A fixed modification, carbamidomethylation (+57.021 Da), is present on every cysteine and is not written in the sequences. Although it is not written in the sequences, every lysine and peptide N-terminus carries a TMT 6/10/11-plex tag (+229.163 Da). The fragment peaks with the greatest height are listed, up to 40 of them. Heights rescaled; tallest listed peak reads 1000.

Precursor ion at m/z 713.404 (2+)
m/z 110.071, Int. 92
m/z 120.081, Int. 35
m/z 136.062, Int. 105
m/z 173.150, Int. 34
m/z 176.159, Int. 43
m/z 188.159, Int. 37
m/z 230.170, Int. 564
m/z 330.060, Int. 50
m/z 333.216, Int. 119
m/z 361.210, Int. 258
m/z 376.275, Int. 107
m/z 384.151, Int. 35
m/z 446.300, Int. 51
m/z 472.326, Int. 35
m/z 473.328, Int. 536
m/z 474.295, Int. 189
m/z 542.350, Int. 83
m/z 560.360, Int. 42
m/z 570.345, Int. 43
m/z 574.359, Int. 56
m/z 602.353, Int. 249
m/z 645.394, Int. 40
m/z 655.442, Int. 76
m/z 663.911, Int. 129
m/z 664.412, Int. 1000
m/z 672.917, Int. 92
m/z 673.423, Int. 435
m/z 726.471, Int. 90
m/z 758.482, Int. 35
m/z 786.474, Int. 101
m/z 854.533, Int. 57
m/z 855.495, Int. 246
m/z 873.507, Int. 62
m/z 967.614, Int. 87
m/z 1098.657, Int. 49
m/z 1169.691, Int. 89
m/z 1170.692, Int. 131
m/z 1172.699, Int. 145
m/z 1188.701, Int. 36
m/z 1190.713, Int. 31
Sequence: MLQAIS[+79.9663]PK [70%]; MLQALS[+79.9663]PK [25%]
Neutral mass: 1424.793 Da
Assigned peaks (best match):
y1 376.275
y2 473.328
b1 361.210
b2 474.295
b3 602.353
b5 786.474
y3-H3PO4 542.350
y5-H3PO4 726.471
y6-H3PO4 854.533
y7-H3PO4 967.614
b6-H3PO4 855.495
a1 333.216
a2 446.300
a3 574.359
a5 758.482
precursor-H3PO4²⁺ 664.412
tag ion 230.170

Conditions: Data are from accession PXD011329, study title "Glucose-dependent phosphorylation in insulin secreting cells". Sample species: Rattus norvegicus. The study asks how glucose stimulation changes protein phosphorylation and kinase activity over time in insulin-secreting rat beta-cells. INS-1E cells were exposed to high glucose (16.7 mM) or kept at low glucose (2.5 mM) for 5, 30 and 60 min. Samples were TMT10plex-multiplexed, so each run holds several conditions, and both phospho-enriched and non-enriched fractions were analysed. Recorded for this sample: strain: INS-1E; material: cell lysate; medium: Krebs-Ringer bicarbonate HEPES buffer; extract: TiO2 phosphopeptide-enriched; multiplexed conditions: high glucose 16.7 mM and low glucose 2.5 mM at 5, 30 and 60 min. Peptides were generated by digestion with trypsin. MS/MS acquired on LTQ Orbitrap Elite.